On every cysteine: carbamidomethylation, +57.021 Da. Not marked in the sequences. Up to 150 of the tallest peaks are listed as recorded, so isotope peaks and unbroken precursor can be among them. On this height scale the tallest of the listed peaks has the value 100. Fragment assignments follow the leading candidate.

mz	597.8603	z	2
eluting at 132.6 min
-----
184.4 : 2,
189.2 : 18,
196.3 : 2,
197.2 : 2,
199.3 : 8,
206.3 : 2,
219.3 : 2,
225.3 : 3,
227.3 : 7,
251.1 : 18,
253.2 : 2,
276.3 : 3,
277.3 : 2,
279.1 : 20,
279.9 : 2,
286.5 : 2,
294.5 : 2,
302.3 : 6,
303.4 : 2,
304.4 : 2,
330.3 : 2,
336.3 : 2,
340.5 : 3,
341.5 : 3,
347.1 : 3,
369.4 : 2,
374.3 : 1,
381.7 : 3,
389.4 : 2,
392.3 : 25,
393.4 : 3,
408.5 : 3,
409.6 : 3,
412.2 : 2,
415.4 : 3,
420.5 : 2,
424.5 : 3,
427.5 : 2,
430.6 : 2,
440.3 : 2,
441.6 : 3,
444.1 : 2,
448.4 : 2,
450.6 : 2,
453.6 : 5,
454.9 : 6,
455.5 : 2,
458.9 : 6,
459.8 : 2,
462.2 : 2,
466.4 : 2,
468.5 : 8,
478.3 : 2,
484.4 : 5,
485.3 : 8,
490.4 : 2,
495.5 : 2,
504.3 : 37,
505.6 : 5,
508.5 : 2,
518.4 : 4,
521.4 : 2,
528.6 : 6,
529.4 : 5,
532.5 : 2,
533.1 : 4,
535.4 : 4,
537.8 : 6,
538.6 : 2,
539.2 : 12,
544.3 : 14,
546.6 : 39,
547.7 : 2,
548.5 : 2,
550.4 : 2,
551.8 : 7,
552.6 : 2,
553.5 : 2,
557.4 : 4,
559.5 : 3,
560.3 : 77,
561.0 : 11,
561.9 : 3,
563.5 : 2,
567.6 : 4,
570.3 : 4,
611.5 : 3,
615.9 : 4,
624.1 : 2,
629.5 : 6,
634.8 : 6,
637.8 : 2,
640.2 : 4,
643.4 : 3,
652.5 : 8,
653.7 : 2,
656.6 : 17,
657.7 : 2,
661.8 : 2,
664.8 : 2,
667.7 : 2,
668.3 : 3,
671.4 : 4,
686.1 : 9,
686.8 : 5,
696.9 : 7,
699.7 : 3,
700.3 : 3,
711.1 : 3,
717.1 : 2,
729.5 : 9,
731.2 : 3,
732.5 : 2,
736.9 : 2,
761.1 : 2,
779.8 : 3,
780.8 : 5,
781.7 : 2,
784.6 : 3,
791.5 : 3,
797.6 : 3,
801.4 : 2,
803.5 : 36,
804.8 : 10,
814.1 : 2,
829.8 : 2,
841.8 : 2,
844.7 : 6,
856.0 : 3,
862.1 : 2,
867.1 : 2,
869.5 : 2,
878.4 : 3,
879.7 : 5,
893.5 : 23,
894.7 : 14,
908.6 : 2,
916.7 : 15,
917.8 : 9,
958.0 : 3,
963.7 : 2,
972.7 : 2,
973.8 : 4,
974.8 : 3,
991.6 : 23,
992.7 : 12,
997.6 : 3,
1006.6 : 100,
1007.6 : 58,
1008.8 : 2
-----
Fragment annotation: 189.2 y(2); 656.6 y(6); 803.5 y(7); 916.7 y(8); 279.1 b(2); 392.3 b(3); 539.2 b(4); 893.5 b(7); 1006.6 b(8); 504.3 b(8)(2+); 560.3 b(9)(2+); 251.1 a(2); 393.4 b(3)+i; 657.7 y(6)+i; 894.7 b(7)+i; 917.8 y(8)+i; 1007.6 b(8)+i
Candidate: DYLFKLLLIG (almost certain, 99%)
Modified residues: none; Mass error: +0.0 ppm; Share of listed intensity explained: 48%; From protein: GTP-binding protein ypt1 (ypt1, P11620); Residues: 6-15; Observed mass: 1193.706 Da

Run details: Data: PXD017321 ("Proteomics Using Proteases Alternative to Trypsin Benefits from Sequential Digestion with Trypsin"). This sample is of Schizosaccharomyces pombe OY26 origin. Experimental condition: strain: oy26; material: whole cell lysate; extract: in-gel digest with AspN. Proteins were subjected to digestion with Asp-N. The measurements used LTQ Orbitrap Elite as the mass spectrometer and CID for fragmentation. Low-resolution MS/MS; allow 0.5 m/z on fragment masses.